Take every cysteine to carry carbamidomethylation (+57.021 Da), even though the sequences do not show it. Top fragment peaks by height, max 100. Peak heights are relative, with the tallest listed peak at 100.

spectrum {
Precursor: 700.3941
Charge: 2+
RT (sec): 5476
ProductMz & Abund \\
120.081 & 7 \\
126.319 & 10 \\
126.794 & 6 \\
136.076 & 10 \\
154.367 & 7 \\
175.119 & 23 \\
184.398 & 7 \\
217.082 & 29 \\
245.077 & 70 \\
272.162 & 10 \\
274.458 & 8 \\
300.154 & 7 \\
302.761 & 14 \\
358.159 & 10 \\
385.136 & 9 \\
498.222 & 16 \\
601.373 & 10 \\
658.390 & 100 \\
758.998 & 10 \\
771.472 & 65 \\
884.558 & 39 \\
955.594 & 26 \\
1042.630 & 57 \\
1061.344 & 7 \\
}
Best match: DELSALIGAILER
Chance of being right: 0.99
Mods: none
Theoretical neutral mass: 1398.7718 Da
Error: +1.3 ppm
Protein: Stretchin-Mlck, isoform U (Strn-Mlck, A0A0B4KG35)
Protein positions: 1422-1434
Taxon: Drosophila melanogaster
Peak assignments: 175.119 [y1] | 217.082 [a2] | 245.077 [b2] | 272.162 [int. LSA] | 358.159 [b3] | 498.222 [b5-H2O] | 601.373 [y5] | 658.390 [y6] | 771.472 [y7] | 884.558 [y8] | 955.594 [y9] | 1042.630 [y10]

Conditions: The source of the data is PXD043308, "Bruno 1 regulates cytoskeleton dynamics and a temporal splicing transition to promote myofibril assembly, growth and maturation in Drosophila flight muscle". Sample source (organism): Drosophila melanogaster. Recorded for this sample: material: flight muscle. Protein cleavage by trypsin. MS/MS on Q Exactive HF, fragmentation by HCD.